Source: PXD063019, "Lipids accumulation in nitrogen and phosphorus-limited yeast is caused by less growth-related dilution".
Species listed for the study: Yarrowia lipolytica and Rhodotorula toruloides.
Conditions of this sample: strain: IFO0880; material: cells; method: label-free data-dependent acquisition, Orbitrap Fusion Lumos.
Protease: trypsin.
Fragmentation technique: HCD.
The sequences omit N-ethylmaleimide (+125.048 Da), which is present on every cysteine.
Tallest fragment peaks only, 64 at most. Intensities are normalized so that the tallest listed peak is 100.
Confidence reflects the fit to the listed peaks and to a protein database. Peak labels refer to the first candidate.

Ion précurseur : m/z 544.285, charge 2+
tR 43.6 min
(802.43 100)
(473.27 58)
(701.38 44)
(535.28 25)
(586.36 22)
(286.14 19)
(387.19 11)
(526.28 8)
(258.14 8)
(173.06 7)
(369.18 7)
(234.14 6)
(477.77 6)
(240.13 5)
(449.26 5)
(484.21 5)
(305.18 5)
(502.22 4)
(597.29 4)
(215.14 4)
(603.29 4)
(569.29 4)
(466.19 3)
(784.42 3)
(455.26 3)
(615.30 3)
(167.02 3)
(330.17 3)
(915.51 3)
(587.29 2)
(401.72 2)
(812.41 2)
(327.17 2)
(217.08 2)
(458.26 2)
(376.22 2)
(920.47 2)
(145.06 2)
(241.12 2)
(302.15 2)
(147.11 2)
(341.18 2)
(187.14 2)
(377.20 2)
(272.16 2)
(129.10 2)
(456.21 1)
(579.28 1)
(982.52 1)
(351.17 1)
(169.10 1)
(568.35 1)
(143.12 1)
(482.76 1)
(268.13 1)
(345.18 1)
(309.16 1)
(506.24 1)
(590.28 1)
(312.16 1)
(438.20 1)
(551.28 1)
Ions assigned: 147.11 = y1 +K | 234.14 = y2 +S | 305.18 = y3 +A | 376.22 = y4 +A | 473.27 = y5 +P | 586.36 = y6 +I | 701.38 = y7 +D | 802.43 = y8 +T | 401.72 = y8 2+ | 915.51 = y9 +L | 458.26 = y9 2+ | 173.06 = b2 +DG | 286.14 = b3 +L | 387.19 = b4 +T | 502.22 = b5 +D | 615.30 = b6 +I | 129.10 = y1-H2O | 455.26 = y5-H2O | 568.35 = y6-H2O | 784.42 = y8-H2O | 449.26 = y9-H2O 2+ | 477.77 = y10-H2O 2+ | 268.13 = b3-H2O | 369.18 = b4-H2O | 484.21 = b5-H2O | 597.29 = b6-H2O | 145.06 = a2 | 258.14 = a3 | 535.28 = parent-H2O 2+ | 169.10 = internal PA | 187.14 = internal LT-CO | 215.14 = internal LT | 217.08 = internal TD | 240.13 = internal PAA | 272.16 = internal GLT | 312.16 = internal LTD-H2O | 327.17 = internal PAAS | 330.17 = internal LTD
Leading candidate: DGLTDIPAASK, 99%
Modified residues: none | Observed mass: 1086.555 Da